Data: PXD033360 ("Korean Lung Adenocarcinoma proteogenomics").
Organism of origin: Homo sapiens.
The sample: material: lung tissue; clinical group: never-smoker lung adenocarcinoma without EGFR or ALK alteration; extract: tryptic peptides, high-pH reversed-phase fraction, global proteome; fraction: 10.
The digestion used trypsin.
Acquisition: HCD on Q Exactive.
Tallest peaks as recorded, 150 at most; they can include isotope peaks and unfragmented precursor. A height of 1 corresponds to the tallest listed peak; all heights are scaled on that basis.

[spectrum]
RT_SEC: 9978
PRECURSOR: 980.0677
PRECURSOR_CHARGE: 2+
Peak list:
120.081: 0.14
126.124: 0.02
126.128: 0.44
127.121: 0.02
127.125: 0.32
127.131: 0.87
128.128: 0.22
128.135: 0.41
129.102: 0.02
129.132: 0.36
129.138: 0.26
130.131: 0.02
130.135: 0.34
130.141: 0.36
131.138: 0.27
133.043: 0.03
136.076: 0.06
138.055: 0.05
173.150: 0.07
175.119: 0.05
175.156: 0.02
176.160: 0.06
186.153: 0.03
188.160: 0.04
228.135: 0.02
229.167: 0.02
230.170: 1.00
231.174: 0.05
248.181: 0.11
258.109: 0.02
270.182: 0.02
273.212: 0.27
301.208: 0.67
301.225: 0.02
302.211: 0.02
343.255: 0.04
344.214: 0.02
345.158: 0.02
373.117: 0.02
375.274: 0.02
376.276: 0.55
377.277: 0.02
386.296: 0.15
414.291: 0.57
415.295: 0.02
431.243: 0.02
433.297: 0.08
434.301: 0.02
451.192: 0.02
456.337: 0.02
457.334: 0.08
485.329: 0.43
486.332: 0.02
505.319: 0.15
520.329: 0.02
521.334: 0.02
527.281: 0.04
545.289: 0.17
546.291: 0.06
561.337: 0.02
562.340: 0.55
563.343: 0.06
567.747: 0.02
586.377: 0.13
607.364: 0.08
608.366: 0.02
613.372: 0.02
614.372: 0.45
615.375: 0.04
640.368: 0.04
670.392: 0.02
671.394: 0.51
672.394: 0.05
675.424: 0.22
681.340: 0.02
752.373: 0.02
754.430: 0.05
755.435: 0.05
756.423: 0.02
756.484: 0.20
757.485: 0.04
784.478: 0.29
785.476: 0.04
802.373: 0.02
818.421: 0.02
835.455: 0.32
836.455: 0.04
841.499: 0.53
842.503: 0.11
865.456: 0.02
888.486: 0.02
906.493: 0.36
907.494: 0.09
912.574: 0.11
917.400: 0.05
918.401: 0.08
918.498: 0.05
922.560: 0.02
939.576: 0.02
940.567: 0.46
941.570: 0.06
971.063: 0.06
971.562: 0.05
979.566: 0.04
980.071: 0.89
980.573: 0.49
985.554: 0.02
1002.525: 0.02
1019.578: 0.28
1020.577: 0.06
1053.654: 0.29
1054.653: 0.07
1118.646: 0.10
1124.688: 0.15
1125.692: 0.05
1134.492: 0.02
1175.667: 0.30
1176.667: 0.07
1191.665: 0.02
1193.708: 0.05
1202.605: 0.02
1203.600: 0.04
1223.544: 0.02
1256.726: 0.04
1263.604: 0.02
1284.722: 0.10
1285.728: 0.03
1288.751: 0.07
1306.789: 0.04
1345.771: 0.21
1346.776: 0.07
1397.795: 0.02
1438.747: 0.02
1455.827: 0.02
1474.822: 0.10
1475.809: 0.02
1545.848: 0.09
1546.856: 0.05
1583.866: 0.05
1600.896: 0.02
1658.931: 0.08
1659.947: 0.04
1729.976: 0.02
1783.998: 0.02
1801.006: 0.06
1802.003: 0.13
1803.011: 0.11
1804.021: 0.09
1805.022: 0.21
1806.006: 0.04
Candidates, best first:
1. (+229.16)-ALAEGLGVIAC(+57.02)IGEK(+229.16) | 99%
Molecular formula: C81[13C]8H153N19[15N]2O25S | Calculated monoisotopic mass: 1958.1276 Da | Intensity explained: 85% | Bonds covered: 14 of 14 | Source protein: Triosephosphate isomerase (TPI1, P60174) | Protein's organism: Homo sapiens | Precursor neutral mass: 1958.121 Da | Termini: one end was not made by the enzyme | Order not shown by the fragments: none
What each peak is:
376.276 → y1
505.319 → y2
562.340 → y3
675.424 → y4
835.455 → y5
906.493 → y6
1019.578 → y7
1118.646 → y8
1175.667 → y9
1288.751 → y10
1345.771 → y11
1474.822 → y12
1545.848 → y13
1658.931 → y14
301.208 → b1
414.291 → b2
485.329 → b3
614.372 → b4
671.394 → b5
784.478 → b6
841.499 → b7
940.567 → b8
1053.654 → b9
1124.688 → b10
1284.722 → b11
1397.795 → b12
1583.866 → b14
818.421 → y5-NH3
888.486 → y6-H2O
922.560 → b8-H2O
273.212 → a1
386.296 → a2
457.334 → a3
586.377 → a4
756.484 → a6
912.574 → a8
1256.726 → a11
971.063 → parent-H2O^2+
980.071 → parent^2+
228.135 → int(GLG)
258.109 → int(AEG)
270.182 → int(LGV)
345.158 → int(IAC(+57.02))
133.043 → immonium C(cam)
230.170 → cleaved tag
126.124 → reporter
126.128 → reporter
127.121 → reporter
127.125 → reporter
127.131 → reporter
128.128 → reporter
128.135 → reporter
129.132 → reporter
129.138 → reporter
130.131 → reporter
130.135 → reporter
130.141 → reporter
131.138 → reporter
231.174 → cleaved tag M+1
302.211 → b1 M+1
377.277 → y1 M+1
415.295 → b2 M+1
486.332 → b3 M+1
563.343 → y3 M+1
615.375 → b4 M+1
672.394 → b5 M+1
757.485 → a6 M+1
785.476 → b6 M+1
836.455 → y5 M+1
842.503 → b7 M+1
907.494 → y6 M+1
941.570 → b8 M+1
971.562 → parent-H2O^2+ M+1
980.573 → parent^2+ M+1
1020.577 → y7 M+1
1054.653 → b9 M+1
1125.692 → b10 M+1
1176.667 → y9 M+1
1285.728 → b11 M+1
1346.776 → y11 M+1
1546.856 → y13 M+1
1659.947 → y14 M+1